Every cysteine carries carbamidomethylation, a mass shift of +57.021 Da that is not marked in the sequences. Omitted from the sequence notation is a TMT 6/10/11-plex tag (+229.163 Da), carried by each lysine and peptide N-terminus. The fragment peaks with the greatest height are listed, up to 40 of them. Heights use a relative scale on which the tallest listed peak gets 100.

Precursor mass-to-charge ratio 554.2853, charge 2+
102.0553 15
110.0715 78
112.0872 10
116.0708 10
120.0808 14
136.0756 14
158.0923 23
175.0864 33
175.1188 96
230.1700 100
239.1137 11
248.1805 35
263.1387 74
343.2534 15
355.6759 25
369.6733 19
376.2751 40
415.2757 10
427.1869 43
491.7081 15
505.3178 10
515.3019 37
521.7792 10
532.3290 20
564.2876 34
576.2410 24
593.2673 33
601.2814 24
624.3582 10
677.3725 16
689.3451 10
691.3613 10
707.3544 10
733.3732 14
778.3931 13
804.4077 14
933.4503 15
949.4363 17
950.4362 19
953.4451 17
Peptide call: LGDW(diox)AER
Confidence: 0.90
Mods: dioxidation on W4 | Chemical formula: C45[13C]4H75N12[15N]O16 | Precursor error: +0.1 ppm | Matched intensity: 38% | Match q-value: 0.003 | Protein match: Dissimilatory-type sulfite reductase subunit beta (dsrB, A0A6P1ZKV4) | Position in protein: 337-343
Explained peaks: 230.1700 -> cleaved tag | 175.1188 -> y1+ | 515.3019 -> b3+ | 593.2673 -> y4+ | 576.2410 -> y4-NH3+ | 158.0923 -> y1-NH3+ | 102.0553 -> Imm-E | 343.2534 -> b1+ | 933.4503 -> b6+ | 733.3732 -> b4+ | 804.4077 -> b5+ | 112.0872 -> Imm-R-NH3

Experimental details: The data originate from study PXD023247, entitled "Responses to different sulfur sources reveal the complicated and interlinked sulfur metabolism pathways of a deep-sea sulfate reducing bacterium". Species: Oceanidesulfovibrio marinus. Recorded for this sample: run type: fraction series; strain: CS1; material: cells. Cleaved with trypsin. Instrument and fragmentation method: Q Exactive Plus, HCD.